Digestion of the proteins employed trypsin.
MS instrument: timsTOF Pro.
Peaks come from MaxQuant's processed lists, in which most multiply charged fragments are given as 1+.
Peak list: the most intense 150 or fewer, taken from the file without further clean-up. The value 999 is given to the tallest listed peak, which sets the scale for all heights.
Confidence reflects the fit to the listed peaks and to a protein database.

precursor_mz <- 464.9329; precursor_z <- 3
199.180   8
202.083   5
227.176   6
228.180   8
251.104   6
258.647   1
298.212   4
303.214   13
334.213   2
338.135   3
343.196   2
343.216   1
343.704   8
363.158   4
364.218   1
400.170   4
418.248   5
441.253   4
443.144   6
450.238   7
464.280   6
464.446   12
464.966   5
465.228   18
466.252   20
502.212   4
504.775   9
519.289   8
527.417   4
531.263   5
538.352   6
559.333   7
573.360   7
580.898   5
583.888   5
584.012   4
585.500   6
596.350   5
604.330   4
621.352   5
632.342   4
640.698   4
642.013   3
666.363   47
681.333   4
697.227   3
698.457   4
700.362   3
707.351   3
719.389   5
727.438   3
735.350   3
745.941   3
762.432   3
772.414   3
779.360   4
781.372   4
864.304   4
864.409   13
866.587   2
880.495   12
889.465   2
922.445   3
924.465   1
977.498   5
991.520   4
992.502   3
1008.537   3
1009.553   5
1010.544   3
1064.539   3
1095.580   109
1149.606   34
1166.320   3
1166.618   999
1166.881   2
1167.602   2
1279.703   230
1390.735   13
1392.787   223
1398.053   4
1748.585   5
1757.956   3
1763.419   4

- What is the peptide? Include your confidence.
  1. LIASQK[hydroxyisobutyryl]FTDKR - strong, 90%

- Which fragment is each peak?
  303.21 [y2], 519.29 [y4], 666.36 [y5], 880.50 [y6], 504.78 [y7(2+)], 1095.58 [y8], 1166.62 [y9], 1279.70 [y10], 227.18 [b2], 298.21 [b3], 727.44 [b6], 364.22 [b6(2+)], 991.52 [y7-NH3], 199.18 [a2], 1392.79 [precursor], 343.20 [int QK[hydroxyisobutyryl]]

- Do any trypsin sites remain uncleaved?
  The number of missed sites is 1: after K10.